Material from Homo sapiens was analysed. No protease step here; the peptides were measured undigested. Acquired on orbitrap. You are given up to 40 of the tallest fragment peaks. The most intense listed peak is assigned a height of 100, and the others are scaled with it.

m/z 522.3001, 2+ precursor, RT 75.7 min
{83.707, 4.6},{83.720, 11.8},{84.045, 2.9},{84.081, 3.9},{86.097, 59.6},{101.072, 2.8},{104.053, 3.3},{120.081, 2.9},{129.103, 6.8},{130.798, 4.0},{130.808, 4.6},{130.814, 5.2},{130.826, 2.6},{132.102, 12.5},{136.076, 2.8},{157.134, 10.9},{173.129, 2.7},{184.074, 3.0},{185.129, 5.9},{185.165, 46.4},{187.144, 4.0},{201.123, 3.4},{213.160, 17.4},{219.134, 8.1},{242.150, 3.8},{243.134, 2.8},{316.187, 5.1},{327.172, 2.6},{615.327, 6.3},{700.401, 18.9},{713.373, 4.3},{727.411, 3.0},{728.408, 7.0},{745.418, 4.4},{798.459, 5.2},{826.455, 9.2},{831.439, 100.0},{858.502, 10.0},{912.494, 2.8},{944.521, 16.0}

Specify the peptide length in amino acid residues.
Residue count: 9.

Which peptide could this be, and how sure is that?
1. VLMDRLPSL: firm

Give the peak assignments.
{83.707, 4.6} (?),{83.720, 11.8} (?),{84.045, 2.9} (?),{84.081, 3.9} (?),{86.097, 59.6} (imm L/I),{101.072, 2.8} (?),{104.053, 3.3} (imm M),{120.081, 2.9} (?),{129.103, 6.8} (?),{130.798, 4.0} (?),{130.808, 4.6} (?),{130.814, 5.2} (?),{130.826, 2.6} (?),{132.102, 12.5} (y1),{136.076, 2.8} (?),{157.134, 10.9} (?),{173.129, 2.7} (?),{184.074, 3.0} (?),{185.129, 5.9} (?),{185.165, 46.4} (a2),{187.144, 4.0} (?),{201.123, 3.4} (y2-18),{213.160, 17.4} (b2),{219.134, 8.1} (y2),{242.150, 3.8} (?),{243.134, 2.8} (?),{316.187, 5.1} (y3),{327.172, 2.6} (?),{615.327, 6.3} (b5),{700.401, 18.9} (y6),{713.373, 4.3} (?),{727.411, 3.0} (?),{728.408, 7.0} (b6),{745.418, 4.4} (?),{798.459, 5.2} (?),{826.455, 9.2} (?),{831.439, 100.0} (y7),{858.502, 10.0} (?),{912.494, 2.8} (b8),{944.521, 16.0} (y8)

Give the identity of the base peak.
The ion y7 accounts for m/z 831.439: the last 7 residues (MDRLPSL), charge 1+.